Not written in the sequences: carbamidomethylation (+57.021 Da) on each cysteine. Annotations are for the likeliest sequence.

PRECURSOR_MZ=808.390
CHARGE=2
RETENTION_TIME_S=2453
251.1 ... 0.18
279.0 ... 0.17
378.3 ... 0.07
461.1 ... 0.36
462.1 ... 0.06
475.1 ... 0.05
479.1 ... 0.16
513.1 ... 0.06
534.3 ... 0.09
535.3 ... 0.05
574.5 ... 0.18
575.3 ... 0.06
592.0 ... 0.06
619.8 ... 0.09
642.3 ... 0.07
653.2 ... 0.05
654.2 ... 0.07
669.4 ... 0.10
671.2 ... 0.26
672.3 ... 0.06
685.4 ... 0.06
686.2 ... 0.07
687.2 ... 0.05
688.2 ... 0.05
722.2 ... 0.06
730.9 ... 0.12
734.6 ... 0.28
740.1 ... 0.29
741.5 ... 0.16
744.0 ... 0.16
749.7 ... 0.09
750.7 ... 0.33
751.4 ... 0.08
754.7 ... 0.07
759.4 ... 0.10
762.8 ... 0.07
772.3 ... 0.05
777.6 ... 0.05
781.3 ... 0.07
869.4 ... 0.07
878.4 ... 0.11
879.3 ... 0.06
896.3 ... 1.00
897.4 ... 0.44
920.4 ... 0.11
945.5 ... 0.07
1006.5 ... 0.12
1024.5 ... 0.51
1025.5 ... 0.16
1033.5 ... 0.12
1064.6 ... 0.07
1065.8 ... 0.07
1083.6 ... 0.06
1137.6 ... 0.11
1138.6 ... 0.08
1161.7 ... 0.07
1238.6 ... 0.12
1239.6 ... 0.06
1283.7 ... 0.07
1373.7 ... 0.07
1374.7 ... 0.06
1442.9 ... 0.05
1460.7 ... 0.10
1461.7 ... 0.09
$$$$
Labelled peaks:
896.3 → y7
1024.5 → y8
897.4 → y7 13C
461.1 → b4-H2O
750.7 → y12²⁺
671.2 → y5
251.1 → a2
279.0 → b2
1025.5 → y8 13C
479.1 → b4
1238.6 → y10
730.9 → b12²⁺
1006.5 → y8-H2O
878.4 → y7-H2O
1137.6 → y9
669.4 → y11²⁺
1460.7 → b12
534.3 → y4
1461.7 → b12 13C
619.8 → y10²⁺
1138.6 → y9 13C
1373.7 → b11
1064.6 → b9-H2O
781.3 → y6-H2O
378.3 → b3
945.5 → b8
654.2 → y5-NH3
1239.6 → y10 13C
1374.7 → b11 13C
672.3 → y5 13C
462.1 → b4-H2O 13C
653.2 → y5-H2O
Assignment: DYVTIKPKHCMSH
Match confidence: confident
PTMs: only the fixed ones | Chemical formula: C70H110N20O20S2 | Calculated monoisotopic mass: 1614.7647 Da | Explained intensity: 65% | Bond coverage: 10 of 12 | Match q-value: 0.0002 | Protein match: Homoaconitase, mitochondrial (lys2, Q9UT74) | Residues whose order the peaks leave open: P7-K8, C10-M11

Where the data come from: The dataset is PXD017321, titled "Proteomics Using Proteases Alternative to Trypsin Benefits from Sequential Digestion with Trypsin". Sampled organism(s): Schizosaccharomyces pombe OY26. The sample: strain: oy26; material: whole cell lysate; extract: in-gel digest with AspN. Digestion enzyme: Asp-N. Fragmentation was carried out by CID, with LTQ Orbitrap Elite as the instrument. Expect fragment mass errors of up to 0.5 m/z.